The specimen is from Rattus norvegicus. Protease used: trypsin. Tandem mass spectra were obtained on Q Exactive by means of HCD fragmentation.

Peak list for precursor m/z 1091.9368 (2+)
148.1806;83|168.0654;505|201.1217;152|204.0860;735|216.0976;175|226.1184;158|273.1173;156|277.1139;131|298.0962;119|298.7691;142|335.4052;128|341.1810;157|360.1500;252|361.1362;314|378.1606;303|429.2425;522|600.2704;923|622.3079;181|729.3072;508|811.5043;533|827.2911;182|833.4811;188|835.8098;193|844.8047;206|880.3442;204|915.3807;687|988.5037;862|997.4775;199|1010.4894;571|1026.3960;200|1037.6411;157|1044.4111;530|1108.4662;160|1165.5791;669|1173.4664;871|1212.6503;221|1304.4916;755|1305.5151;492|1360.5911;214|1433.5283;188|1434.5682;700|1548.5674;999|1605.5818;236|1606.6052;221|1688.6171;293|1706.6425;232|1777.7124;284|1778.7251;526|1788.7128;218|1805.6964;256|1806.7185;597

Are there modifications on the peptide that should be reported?
None to report.

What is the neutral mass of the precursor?
The expression (m/z − 1.00728) × 2 evaluates to 2181.859 Da.

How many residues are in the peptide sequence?
Number of residues: 21.

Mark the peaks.
277.11 (y3 +NGS), 378.16 (y4 +T), 600.27 (b6), 729.31 (b7 +E), 915.38 (b9 +GE), 1044.41 (b10 +E), 1173.47 (b11 +E), 1304.49 (b12 +M), 1433.53 (b13 +E), 1548.57 (b14 +D), 1605.58 (b15 +G), 1706.64 (b16 +T), 1805.70 (b17 +V), 360.15 (y4-H2O), 361.14 (y4-NH3), 1026.40 (b10-H2O), 1688.62 (b16-H2O), 844.80 (b16-H2O++), 1788.71 (b17-NH3), 1777.71 (a17), 201.12 (int. TV), 216.10 (int. TN), 273.12 (int. TNG), 1778.73 (a17 iso1)

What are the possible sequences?
RSGPSDEGEEEMEDGTVTNGS, probability 0.99

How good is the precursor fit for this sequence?
Expected m/z 1091.9375; deviation -0.6 ppm.

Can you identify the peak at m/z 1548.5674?
The peak at m/z 1548.5674 belongs to b14, i.e. the first 14 residues (RSGPSDEGEEEMED), charge 1+.

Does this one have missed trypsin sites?
1 (after R1).